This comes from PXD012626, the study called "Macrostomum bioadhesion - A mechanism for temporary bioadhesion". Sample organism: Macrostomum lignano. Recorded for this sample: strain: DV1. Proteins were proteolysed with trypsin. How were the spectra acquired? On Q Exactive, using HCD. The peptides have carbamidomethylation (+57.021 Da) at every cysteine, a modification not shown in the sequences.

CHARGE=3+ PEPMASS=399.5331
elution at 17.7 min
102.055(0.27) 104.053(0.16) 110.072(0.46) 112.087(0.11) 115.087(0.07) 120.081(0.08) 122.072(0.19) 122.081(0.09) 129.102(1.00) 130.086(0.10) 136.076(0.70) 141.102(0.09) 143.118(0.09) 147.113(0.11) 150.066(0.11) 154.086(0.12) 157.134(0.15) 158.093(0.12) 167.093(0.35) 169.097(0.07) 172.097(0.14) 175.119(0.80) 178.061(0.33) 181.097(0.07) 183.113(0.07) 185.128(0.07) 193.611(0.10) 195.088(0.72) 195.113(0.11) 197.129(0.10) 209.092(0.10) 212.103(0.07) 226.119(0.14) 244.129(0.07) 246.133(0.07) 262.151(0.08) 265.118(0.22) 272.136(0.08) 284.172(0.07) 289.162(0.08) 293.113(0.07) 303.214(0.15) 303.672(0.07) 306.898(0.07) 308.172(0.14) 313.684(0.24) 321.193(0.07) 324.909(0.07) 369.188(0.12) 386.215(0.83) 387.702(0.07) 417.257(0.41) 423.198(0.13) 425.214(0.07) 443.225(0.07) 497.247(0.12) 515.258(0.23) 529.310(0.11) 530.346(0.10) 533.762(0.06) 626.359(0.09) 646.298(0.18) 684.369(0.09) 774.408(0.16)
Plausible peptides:
1. GHLDKMEPNR - 0.99
PTMs: none | Theoretical neutral mass: 1195.5768 Da | Error: +0.6 ppm | Matched intensity: 45% | Precursor neutral mass: 1195.577 Da | Residues whose order the peaks leave open: G1-H2
Annotated peaks: 175.119 (y1); 289.162 (y2); 386.215 (y3); 193.611 (y3++); 515.258 (y4); 646.298 (y5); 387.702 (y6++); 195.088 (b2); 308.172 (b3); 423.198 (b4); 212.103 (b4++); 158.093 (y1-NH3); 272.136 (y2-NH3); 369.188 (y3-NH3); 497.247 (y4-H2O); 167.093 (a2); 244.129 (int. DK); 102.055 (E immonium); 104.053 (M immonium); 110.072 (H immonium); 112.087 (R-NH3 immonium)